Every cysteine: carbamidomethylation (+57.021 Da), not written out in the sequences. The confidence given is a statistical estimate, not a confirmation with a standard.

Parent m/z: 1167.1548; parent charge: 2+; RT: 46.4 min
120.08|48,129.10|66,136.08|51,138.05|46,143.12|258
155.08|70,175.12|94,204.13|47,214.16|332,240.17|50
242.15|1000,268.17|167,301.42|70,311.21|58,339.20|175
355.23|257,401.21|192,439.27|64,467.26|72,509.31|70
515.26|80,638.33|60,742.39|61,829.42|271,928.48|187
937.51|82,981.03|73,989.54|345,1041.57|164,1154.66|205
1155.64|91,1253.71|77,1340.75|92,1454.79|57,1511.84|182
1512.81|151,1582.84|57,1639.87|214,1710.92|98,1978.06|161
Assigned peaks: y1 at 175.12, y3 at 401.21, y4 at 515.26, y6 at 742.39, y7 at 829.42, y8 at 928.48, y9 at 1041.57, y10 at 1154.66, y11 at 1253.71, y12 at 1340.75, y13 at 1454.79, y14 at 1511.84, y15 at 1582.84, y16 at 1639.87, y17 at 1710.92, int. LAG at 242.15
Ranking:
#1 IALPDLAGAGNSVLLVSNLNPER 90%
Calculated mass: 2332.2751 Da
Mass error: +8.6 ppm
Explained intensity: 51%
Bonds covered: 15 of 22

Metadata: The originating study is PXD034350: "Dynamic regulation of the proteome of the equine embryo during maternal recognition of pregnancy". Source organism: Equus caballus. Recorded for this sample: material: embryo (conceptus). The digest was prepared with trypsin. The instrument in this experiment was Q Exactive HF; ions were fragmented by HCD.